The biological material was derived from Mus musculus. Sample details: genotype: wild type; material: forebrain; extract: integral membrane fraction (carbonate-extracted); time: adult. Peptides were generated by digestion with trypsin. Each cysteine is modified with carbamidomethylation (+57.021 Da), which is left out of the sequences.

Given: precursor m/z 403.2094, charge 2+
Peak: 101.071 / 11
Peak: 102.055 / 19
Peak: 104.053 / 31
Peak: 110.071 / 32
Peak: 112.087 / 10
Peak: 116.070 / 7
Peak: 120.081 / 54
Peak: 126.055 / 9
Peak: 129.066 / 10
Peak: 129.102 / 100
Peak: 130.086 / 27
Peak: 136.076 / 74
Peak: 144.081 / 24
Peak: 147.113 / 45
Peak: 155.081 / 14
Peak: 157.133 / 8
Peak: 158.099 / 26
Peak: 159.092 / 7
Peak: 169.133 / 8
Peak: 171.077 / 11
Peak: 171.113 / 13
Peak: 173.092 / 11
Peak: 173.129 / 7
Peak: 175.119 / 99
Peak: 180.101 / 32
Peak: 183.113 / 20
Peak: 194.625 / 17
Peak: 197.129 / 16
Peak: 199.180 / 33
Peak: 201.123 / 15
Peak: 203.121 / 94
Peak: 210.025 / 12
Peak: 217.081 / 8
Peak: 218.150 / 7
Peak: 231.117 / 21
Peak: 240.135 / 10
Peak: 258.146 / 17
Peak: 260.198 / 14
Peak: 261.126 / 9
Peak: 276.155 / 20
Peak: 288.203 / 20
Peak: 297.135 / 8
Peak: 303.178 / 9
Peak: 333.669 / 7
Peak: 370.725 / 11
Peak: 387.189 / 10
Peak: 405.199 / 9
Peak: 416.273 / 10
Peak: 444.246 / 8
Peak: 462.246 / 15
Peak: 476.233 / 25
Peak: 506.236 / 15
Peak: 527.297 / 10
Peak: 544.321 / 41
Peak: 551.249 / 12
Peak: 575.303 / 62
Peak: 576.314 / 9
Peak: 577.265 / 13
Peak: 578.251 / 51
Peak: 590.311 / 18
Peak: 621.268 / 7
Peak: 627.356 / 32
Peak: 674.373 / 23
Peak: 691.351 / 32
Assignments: imm E at 102.055, imm M at 104.053, y1-H2O at 129.102, y1-NH3 at 130.086, y1 at 147.113, a2 at 203.121, b2 at 231.117, y2-H2O at 258.146, y2 at 276.155, y3-H2O at 387.189, y3 at 405.199, y5 at 575.303, y6 at 674.373
Shortlist:
1. MVIGEEK (prob. 95%)
Chemical formula: C34H60N8O12S | Theoretical neutral mass: 804.4051 Da | Share of listed intensity explained: 33% | Cleavages seen: 5 of 6 | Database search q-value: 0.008 | Measured neutral mass: 804.404 Da